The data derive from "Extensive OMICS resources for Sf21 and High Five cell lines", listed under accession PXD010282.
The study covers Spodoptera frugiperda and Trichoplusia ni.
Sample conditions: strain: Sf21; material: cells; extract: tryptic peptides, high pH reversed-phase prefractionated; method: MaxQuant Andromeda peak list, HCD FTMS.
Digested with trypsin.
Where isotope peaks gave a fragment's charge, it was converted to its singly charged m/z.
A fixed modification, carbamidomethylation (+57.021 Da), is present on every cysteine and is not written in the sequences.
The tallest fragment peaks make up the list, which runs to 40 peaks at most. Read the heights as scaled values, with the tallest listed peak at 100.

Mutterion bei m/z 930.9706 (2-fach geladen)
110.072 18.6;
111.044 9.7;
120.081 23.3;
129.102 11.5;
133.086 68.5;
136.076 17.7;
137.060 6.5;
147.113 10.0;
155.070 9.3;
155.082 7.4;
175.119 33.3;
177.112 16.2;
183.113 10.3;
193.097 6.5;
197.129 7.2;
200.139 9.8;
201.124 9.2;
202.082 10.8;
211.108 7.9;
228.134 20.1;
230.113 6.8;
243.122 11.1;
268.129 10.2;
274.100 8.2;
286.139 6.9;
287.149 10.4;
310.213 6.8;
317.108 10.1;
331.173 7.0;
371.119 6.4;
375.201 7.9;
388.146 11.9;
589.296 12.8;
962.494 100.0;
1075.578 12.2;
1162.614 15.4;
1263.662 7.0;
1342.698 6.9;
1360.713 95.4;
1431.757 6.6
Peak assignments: 175.119 [y1], 589.296 [y5], 962.494 [y8], 1075.578 [y9], 1162.614 [y10], 1263.662 [y11], 1360.713 [y12], 1431.757 [y13], 228.134 [b2], 1342.698 [y12-H2O], 211.108 [b2-NH3], 200.139 [a2], 183.113 [int. SL-H2O], 201.124 [int. SL], 202.082 [int. NS], 268.129 [int. PTS-H2O], 286.139 [int. PTS], 317.108 [int. NSD], 388.146 [int. NSDA], 136.076 [Imm-Y]
Interpretation: LNSDAPTSLPYLGELDR, 99%
Formula: C81H129N21O29
Theoretical neutral mass: 1859.9265 Da
Precursor mass error: +0.1 ppm
Matched intensity: 62%
Bonds covered: 9 of 16
Residues whose order the peaks leave open: L1-N2, S3-D4, P10-L12, G13-D16